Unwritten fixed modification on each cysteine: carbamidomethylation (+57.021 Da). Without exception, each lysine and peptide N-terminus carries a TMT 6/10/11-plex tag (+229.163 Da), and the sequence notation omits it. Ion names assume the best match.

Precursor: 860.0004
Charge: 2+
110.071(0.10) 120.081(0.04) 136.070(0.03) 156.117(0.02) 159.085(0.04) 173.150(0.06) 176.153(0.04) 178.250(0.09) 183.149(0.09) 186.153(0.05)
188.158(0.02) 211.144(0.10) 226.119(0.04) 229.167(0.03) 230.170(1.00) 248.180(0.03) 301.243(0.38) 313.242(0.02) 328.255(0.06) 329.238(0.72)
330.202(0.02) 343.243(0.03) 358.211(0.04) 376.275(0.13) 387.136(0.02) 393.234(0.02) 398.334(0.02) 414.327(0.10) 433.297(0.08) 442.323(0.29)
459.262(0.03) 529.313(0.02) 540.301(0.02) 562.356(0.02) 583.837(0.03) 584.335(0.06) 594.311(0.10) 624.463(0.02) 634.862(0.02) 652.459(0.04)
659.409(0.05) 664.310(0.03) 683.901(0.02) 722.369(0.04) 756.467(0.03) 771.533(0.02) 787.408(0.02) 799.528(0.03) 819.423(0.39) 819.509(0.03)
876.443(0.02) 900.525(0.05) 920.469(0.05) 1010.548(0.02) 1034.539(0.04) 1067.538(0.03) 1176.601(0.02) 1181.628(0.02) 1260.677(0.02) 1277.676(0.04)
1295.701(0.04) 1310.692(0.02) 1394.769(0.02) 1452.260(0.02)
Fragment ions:
ion	m/z
immonium F	120.081
int(IP-CO)	183.149
int(IP)	211.144
intact tag	230.170
a1+	301.243
b1+	329.238
int(PLF)	358.211
y1+	376.275
int(PQ[Deamidated]C)	387.136
a2+	414.327
y2+	433.297
b2+	442.323
int(PLFT)	459.262
a4+	624.463
b4+	652.459
y4+	722.369
a5+	771.533
b5+	799.528
y5+	819.423
y6+	920.469
y7+	1067.538
y9+	1277.676
Proposed peptide: VIPLFTPQ[Deamidated]CGK
Probability correct: 0.98
Next best: n/a
Molecular formula: C74[13C]8H133N15[15N]2O20S
Monoisotopic mass: 1717.9843 Da
Share of listed intensity explained: 72%
Cleavages seen: 8 of 10
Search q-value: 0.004
Observed mass: 1717.986 Da

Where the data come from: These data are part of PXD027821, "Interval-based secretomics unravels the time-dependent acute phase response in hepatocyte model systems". Sample: Homo sapiens. Protease for the digest: trypsin. Tandem mass spectra were obtained on Q Exactive.